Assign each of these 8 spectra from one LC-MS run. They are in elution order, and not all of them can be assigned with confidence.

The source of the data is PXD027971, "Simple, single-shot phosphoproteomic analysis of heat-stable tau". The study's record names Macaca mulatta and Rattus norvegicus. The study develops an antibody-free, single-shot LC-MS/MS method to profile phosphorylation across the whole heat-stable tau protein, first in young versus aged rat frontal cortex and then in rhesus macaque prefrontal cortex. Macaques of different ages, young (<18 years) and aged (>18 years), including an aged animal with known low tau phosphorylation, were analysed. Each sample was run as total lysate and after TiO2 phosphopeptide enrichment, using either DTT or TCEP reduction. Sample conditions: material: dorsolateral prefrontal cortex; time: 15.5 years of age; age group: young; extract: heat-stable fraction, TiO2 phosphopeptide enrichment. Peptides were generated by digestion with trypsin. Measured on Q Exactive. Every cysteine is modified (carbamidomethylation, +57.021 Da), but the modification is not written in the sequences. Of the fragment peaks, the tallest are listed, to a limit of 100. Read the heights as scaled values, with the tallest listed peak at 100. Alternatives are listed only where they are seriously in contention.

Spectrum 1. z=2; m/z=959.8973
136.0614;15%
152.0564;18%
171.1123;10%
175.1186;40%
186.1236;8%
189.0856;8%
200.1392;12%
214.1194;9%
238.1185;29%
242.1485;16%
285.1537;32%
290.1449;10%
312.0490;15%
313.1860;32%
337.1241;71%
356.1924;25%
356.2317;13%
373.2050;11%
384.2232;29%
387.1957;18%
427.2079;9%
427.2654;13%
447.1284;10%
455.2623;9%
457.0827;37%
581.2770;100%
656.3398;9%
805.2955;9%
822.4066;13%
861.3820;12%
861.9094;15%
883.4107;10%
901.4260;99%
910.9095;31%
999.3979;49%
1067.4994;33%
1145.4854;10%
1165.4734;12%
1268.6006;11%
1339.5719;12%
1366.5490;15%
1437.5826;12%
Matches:
  VAAAAAGSGPS[Phospho]PPGS[Phospho]PGHDR [0.99]
Modified residues: phosphorylation on S11 and phosphorylation on S15; Elemental formula: C73H117N25O32P2; Backbone bonds with an ion: 12 of 19; Precursor neutral mass: 1917.780 Da
Matched peaks: [(171.1123, "b2"), (175.1186, "y1"), (214.1194, "AAA internal"), (242.1485, "b3"), (285.1537, "AAAA internal"), (290.1449, "y2"), (313.1860, "b4"), (384.2232, "b5"), (427.2079, "y3"), (427.2654, "a6"), (455.2623, "b6"), (581.2770, "y5"), (656.3398, "b9"), (805.2955, "y7"), (822.4066, "b11-H3PO4"), (901.4260, "y9-H3PO4"), (910.9095, "parent-H3PO4++"), (999.3979, "y9"), (1165.4734, "y11-H3PO4"), (1366.5490, "y14-H3PO4"), (1437.5826, "y15-H3PO4")]

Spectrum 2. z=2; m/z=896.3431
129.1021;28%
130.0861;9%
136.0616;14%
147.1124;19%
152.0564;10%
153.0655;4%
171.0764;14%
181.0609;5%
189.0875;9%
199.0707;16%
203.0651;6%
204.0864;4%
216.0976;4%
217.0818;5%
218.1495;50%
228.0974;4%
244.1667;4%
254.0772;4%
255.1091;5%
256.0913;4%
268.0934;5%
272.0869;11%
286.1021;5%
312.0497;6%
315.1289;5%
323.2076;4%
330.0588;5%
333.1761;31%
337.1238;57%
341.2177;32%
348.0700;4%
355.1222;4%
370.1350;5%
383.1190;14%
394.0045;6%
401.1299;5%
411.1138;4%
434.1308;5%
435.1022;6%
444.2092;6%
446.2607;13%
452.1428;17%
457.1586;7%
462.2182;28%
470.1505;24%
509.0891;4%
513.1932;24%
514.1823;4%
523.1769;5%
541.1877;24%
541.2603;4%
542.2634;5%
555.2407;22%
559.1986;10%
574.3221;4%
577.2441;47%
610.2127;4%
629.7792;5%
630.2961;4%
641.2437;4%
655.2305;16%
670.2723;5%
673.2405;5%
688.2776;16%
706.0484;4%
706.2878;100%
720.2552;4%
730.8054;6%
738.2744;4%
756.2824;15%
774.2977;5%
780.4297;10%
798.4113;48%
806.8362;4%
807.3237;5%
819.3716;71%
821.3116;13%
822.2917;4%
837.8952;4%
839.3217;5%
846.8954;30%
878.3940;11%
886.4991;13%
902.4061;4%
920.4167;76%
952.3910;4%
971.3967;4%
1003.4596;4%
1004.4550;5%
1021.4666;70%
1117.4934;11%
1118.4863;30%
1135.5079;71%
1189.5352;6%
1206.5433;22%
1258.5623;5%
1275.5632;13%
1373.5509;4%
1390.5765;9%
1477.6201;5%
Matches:
  ESSDS[Phospho]ANTTIEDEDAK [0.85]
  ESS[Phospho]DSANTTIEDEDAK [0.10]
Same sequence; the site is what is uncertain.
Modified residues: phosphorylation on S5; Elemental formula: C66H107N18O38P; Backbone bonds with an ion: 13 of 15; Precursor neutral mass: 1790.672 Da
Matched peaks (top candidate): [(129.1021, "y1-H2O"), (130.0861, "y1-NH3"), (147.1124, "y1"), (189.0875, "a2"), (199.0707, "b2-H2O"), (203.0651, "SD internal"), (216.0976, "NT internal"), (217.0818, "b2"), (218.1495, "y2"), (286.1021, "b3-H2O"), (333.1761, "y3"), (401.1299, "b4-H2O"), (444.2092, "y4-H2O"), (462.2182, "y4"), (559.1986, "b6-H3PO4"), (577.2441, "y5"), (673.2405, "b7-H3PO4"), (688.2776, "y6-H2O"), (706.2878, "y6"), (819.3716, "y7"), (902.4061, "y8-H2O"), (920.4167, "y8"), (1003.4596, "y9-H2O"), (1004.4550, "y9-H2O isotope"), (1021.4666, "y9"), (1117.4934, "y10-H2O"), (1118.4863, "y10-NH3"), (1135.5079, "y10"), (1206.5433, "y11"), (1275.5632, "y12-H3PO4"), (1373.5509, "y12"), (1477.6201, "y14-H3PO4")]

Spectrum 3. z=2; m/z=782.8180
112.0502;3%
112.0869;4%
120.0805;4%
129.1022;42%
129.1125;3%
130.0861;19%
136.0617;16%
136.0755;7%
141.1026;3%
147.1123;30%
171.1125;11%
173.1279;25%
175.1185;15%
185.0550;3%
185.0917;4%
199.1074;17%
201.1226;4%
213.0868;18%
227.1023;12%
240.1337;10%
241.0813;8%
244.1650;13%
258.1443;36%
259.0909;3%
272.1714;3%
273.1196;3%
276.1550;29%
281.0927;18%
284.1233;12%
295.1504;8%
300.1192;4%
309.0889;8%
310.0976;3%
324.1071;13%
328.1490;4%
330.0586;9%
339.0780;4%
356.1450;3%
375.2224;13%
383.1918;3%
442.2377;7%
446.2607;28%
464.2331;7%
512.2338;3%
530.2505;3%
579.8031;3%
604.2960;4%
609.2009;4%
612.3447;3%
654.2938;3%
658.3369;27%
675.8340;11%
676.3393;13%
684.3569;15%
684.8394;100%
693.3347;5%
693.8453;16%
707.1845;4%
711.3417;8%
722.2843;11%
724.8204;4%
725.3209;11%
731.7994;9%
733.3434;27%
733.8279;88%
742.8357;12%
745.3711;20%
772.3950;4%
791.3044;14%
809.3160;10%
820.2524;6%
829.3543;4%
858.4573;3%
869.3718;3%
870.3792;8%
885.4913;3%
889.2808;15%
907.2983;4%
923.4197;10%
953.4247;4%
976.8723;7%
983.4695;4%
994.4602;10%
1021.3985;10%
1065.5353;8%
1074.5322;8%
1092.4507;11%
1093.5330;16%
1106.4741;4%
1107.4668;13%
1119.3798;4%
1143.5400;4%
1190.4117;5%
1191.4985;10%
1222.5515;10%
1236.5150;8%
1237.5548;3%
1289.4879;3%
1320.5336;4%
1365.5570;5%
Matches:
  RS[Phospho]S[Phospho]SELSPDAVEK [0.90]
  RS[Phospho]SS[Phospho]ELSPDAVEK [0.05]
Same sequence; the site is what is uncertain.
Modified residues: phosphorylation on S2 and phosphorylation on S3; Elemental formula: C57H99N17O30P2; Backbone bonds with an ion: 9 of 12; Precursor neutral mass: 1563.621 Da
Matched peaks (top candidate): [(112.0869, "imm. R-NH3"), (129.1022, "y1-H2O"), (129.1125, "a1"), (130.0861, "y1-NH3"), (147.1123, "y1"), (258.1443, "y2-H2O"), (276.1550, "y2"), (284.1233, "PDA internal"), (300.1192, "SPD internal"), (324.1071, "b2"), (375.2224, "y3"), (383.1918, "PDAV internal"), (446.2607, "y4"), (512.2338, "PDAVE internal"), (609.2009, "b5-H3PO4"), (658.3369, "y6"), (707.1845, "b5"), (722.2843, "b6-H3PO4"), (733.8279, "parent-H3PO4++"), (745.3711, "y7"), (809.3160, "b7-H3PO4"), (820.2524, "b6"), (858.4573, "y8"), (889.2808, "b7-H2O"), (907.2983, "b7"), (1021.3985, "b9-H3PO4"), (1074.5322, "y10"), (1092.4507, "b10-H3PO4"), (1119.3798, "b9"), (1143.5400, "y11-H3PO4"), (1190.4117, "b10"), (1191.4985, "b11-H3PO4"), (1289.4879, "b11"), (1320.5336, "b12-H3PO4")]

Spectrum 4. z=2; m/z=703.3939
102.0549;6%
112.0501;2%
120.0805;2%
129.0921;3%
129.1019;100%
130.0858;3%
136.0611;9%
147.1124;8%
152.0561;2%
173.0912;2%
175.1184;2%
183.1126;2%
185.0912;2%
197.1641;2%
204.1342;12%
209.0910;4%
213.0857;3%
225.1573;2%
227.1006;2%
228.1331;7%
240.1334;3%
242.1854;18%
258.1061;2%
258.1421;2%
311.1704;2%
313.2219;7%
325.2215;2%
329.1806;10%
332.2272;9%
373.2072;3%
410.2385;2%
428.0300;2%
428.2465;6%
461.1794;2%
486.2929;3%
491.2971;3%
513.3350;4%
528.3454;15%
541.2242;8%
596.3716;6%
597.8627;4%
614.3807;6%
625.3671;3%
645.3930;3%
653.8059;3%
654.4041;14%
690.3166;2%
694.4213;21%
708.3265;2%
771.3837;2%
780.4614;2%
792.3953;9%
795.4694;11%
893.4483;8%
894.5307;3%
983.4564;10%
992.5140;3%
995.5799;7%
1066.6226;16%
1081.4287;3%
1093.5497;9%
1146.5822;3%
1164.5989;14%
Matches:
  LKATVTPS[Phospho]PVKGK [0.99]
Modified residues: phosphorylation on S8; Elemental formula: C60H109N16O20P; Backbone bonds with an ion: 9 of 12; Precursor neutral mass: 1404.773 Da
Matched peaks: [(129.1019, "y1-H2O"), (130.0858, "y1-NH3"), (147.1124, "y1"), (173.0912, "AT internal"), (204.1342, "y2"), (225.1573, "b2-NH3"), (242.1854, "b2"), (313.2219, "b3"), (325.2215, "PVK internal"), (332.2272, "y3"), (373.2072, "ATVT internal"), (461.1794, "PS[Phospho]PV internal"), (513.3350, "b5"), (528.3454, "y5"), (596.3716, "b6-H2O"), (597.8627, "y12-H3PO4++"), (614.3807, "b6"), (654.4041, "parent-H3PO4++"), (694.4213, "b7-NH3"), (780.4614, "b8-H3PO4"), (792.3953, "y7"), (795.4694, "y8-H3PO4"), (893.4483, "y8"), (894.5307, "y9-H3PO4"), (992.5140, "y9"), (995.5799, "y10-H3PO4"), (1066.6226, "y11-H3PO4"), (1093.5497, "y10"), (1146.5822, "y11-H2O"), (1164.5989, "y11")]

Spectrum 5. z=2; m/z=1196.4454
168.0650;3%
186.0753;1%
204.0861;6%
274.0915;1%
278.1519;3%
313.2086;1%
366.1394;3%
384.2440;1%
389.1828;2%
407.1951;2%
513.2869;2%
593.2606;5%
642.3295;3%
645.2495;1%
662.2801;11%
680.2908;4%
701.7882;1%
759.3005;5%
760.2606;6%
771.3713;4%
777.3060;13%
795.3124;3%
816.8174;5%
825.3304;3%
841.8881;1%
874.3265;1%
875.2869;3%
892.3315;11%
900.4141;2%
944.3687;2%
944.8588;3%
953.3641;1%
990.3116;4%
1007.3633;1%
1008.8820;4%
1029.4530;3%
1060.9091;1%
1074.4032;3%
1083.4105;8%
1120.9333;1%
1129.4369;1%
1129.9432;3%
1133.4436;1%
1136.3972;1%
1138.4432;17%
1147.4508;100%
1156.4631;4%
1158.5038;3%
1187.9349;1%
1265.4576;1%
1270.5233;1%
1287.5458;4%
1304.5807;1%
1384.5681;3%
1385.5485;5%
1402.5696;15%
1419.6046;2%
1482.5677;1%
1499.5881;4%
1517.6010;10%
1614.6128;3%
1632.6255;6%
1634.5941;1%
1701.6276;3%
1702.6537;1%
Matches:
  RRAEEEEEEEDDDS[Phospho]GEEMK [0.99]
Modified residues: phosphorylation on S14; Elemental formula: C88H139N26O48PS; Backbone bonds with an ion: 15 of 18; Precursor neutral mass: 2390.876 Da
Matched peaks: [(278.1519, "y2"), (313.2086, "b2"), (384.2440, "b3"), (389.1828, "y3-H2O"), (407.1951, "y3"), (513.2869, "b4"), (593.2606, "y5"), (642.3295, "b5"), (662.2801, "y6-H3PO4"), (701.7882, "b11++"), (759.3005, "b12++"), (760.2606, "y6"), (771.3713, "b6"), (777.3060, "y7-H3PO4"), (816.8174, "b13++"), (875.2869, "y7"), (892.3315, "y8-H3PO4"), (900.4141, "b7"), (944.3687, "b16-H3PO4++"), (990.3116, "y8"), (1007.3633, "y9-H3PO4"), (1008.8820, "b17-H3PO4++"), (1029.4530, "b8"), (1074.4032, "b18-H3PO4++"), (1136.3972, "y10-H3PO4"), (1147.4508, "parent-H3PO4++"), (1158.5038, "b9"), (1187.9349, "parent-NH3++"), (1265.4576, "y11-H3PO4"), (1270.5233, "b10-NH3"), (1287.5458, "b10"), (1384.5681, "b11-H2O"), (1385.5485, "b11-NH3"), (1402.5696, "b11"), (1499.5881, "b12-H2O"), (1517.6010, "b12"), (1614.6128, "b13-H2O"), (1632.6255, "b13"), (1701.6276, "b14-H3PO4")]

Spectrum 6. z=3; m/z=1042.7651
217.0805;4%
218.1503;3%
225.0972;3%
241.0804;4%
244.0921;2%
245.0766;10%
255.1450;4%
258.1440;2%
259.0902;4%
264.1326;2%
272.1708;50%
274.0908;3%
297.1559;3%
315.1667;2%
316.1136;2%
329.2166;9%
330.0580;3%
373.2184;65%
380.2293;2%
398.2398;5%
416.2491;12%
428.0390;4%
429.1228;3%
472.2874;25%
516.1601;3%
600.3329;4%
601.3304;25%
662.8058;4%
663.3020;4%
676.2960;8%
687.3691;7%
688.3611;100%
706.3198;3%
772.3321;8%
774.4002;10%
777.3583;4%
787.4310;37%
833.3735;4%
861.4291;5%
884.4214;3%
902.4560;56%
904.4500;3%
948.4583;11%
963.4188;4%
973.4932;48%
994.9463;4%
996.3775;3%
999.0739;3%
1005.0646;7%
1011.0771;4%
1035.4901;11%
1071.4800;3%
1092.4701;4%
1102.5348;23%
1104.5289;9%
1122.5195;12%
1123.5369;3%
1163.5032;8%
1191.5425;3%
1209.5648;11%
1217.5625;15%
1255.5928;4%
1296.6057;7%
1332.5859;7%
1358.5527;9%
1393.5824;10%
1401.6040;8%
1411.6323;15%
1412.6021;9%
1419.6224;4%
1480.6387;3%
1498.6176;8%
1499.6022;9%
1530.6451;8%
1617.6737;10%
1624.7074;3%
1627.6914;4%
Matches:
  KVTSPSSSSSSSSSDSES[Phospho]DDEADVSEVTPR [0.90]
  KVTSPSSSSSSSSSDS[Phospho]ESDDEADVSEVTPR [0.10]
Same sequence; the site is what is uncertain.
Modified residues: phosphorylation on S18; Elemental formula: C118H193N34O63P; Backbone bonds with an ion: 24 of 29; Precursor neutral mass: 3125.273 Da
Matched peaks (top candidate): [(217.0805, "SE internal"), (245.0766, "DE internal"), (255.1450, "y2-NH3"), (272.1708, "y2"), (316.1136, "DEA internal"), (329.2166, "b3"), (373.2184, "y3"), (398.2398, "b4-H2O"), (416.2491, "b4"), (472.2874, "y4"), (600.3329, "b6"), (601.3304, "y5"), (687.3691, "b7"), (688.3611, "y6"), (706.3198, "b15++"), (774.4002, "b8"), (787.4310, "y7"), (861.4291, "b9"), (902.4560, "y8"), (948.4583, "b10"), (973.4932, "y9"), (1035.4901, "b11"), (1102.5348, "y10"), (1104.5289, "b12-H2O"), (1122.5195, "b12"), (1191.5425, "b13-H2O"), (1209.5648, "b13"), (1217.5625, "y11"), (1296.6057, "b14"), (1332.5859, "y12"), (1401.6040, "y13-H3PO4"), (1411.6323, "b15"), (1480.6387, "b16-H2O"), (1499.6022, "y13"), (1530.6451, "y14-H3PO4"), (1617.6737, "y15-H3PO4"), (1627.6914, "b17")]

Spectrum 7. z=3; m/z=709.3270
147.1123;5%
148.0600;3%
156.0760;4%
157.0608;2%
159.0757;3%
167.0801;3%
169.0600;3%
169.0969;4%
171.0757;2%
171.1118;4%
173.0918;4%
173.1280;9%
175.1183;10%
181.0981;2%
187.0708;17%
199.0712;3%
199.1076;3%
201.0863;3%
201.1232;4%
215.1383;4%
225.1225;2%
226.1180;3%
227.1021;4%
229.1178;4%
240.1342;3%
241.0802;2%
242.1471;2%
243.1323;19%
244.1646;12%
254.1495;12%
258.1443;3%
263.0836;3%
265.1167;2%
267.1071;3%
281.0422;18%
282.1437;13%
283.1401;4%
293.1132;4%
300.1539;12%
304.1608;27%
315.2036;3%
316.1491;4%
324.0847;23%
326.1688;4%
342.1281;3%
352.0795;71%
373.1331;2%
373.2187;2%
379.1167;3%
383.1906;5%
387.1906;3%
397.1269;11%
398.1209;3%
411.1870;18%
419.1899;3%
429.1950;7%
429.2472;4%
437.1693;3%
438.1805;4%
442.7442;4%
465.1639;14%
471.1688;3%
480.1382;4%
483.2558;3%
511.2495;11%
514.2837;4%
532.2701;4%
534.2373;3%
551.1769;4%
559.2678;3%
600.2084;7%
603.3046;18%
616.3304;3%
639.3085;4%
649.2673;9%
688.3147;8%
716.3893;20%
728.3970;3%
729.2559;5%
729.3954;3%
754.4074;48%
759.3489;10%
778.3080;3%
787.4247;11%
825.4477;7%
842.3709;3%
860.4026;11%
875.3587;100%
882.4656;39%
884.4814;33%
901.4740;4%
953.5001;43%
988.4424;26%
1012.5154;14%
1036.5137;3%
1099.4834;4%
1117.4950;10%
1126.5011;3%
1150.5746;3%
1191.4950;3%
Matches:
  KTDDVEATSS[Phospho]QPALALDER [0.60]
  KTDDVEATS[Phospho]SQPALALDER [0.35]
Same sequence; the site is what is uncertain.
Precursor neutral mass: 2124.959 Da
Matched peaks (top candidate): [(173.0918, "b3++"), (175.1183, "y1"), (304.1608, "y2"), (419.1899, "y3"), (442.7442, "y8++"), (532.2701, "y4"), (559.2678, "b5"), (603.3046, "y5"), (688.3147, "b6"), (716.3893, "y6"), (759.3489, "b7"), (787.4247, "y7"), (860.4026, "b8"), (884.4814, "y8")]

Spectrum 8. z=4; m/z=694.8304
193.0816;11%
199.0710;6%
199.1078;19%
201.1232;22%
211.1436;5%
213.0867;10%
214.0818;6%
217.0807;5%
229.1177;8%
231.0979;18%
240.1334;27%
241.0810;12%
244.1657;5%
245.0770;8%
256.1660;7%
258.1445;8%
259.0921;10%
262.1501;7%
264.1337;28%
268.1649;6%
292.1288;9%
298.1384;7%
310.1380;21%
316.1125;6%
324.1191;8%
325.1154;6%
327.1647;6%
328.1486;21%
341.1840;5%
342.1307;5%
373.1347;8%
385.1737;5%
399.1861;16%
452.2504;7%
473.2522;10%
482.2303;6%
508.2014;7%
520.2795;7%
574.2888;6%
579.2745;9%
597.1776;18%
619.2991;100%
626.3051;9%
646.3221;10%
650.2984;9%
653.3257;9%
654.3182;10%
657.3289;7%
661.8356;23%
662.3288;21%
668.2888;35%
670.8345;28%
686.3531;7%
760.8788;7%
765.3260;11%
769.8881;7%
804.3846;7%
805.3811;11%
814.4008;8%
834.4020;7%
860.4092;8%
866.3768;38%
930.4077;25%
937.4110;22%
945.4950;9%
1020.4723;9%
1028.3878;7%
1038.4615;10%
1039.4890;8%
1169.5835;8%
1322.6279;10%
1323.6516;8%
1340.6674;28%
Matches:
  EKKPAEQVEETAPTEATATKEEEGSS [0.90]
Modified residues: none; Elemental formula: C114H186N30O50; Backbone bonds with an ion: 10 of 25; Precursor neutral mass: 2775.292 Da
Matched peaks: [(193.0816, "y2"), (240.1334, "b2-H2O"), (258.1445, "b2"), (298.1384, "PAE internal"), (310.1380, "PTE-H2O internal"), (316.1125, "EEG internal"), (328.1486, "PTE internal"), (399.1861, "ETAP internal"), (520.2795, "b9++"), (661.8356, "b12-H2O++"), (662.3288, "b12-NH3++"), (670.8345, "b12++"), (760.8788, "b14-H2O++"), (765.3260, "y7"), (769.8881, "b14++"), (834.4020, "b15++"), (866.3768, "y8"), (937.4110, "y9"), (1038.4615, "y10"), (1323.6516, "b12-NH3"), (1340.6674, "b12")]